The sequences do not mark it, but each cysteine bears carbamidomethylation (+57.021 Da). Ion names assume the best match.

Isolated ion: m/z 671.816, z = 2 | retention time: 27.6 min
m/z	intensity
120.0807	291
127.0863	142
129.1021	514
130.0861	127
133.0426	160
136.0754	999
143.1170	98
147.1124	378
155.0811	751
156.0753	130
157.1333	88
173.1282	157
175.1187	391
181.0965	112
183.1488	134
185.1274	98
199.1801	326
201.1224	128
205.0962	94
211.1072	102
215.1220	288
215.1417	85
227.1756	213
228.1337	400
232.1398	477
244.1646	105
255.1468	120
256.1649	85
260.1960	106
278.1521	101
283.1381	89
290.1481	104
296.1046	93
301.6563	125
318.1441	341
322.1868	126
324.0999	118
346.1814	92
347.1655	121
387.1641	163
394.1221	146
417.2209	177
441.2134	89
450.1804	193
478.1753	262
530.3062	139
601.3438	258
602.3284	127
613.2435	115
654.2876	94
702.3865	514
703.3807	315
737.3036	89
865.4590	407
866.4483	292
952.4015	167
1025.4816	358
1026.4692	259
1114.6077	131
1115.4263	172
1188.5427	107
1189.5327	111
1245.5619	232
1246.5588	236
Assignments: 136.0754 Imm-Y | 155.0811 b2 | 702.3865 y7 | 232.1398 y2 | 865.4590 y8 | 175.1187 y1 | 1025.4816 y9 | 318.1441 b3 | 478.1753 b4 | 601.3438 y6 | 1246.5588 y11 13C | 1245.5619 y11 | 450.1804 a4 | 417.2209 y4 | 133.0426 Imm-C(cam) | 127.0863 a2 | 530.3062 y5 | 324.0999 internal YC | 1188.5427 y10 | 290.1481 a3 | 185.1274 internal AL | 296.1046 internal YC-28 | 346.1814 y3 | 157.1333 internal AL-28 | 256.1649 internal ALA
Call: PGYCYTALANGR
Posterior probability: 99%
Modified residues: only the fixed ones
Species: Mus musculus

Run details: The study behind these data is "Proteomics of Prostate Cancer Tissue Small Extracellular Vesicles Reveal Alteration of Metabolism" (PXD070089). Source organism: Mus musculus. Sample conditions: material: prostate tissue small extracellular vesicles; extract: ultracentrifugation with iodixanol density cushion. Protease for the digest: trypsin. Setup: Q Exactive HF, HCD.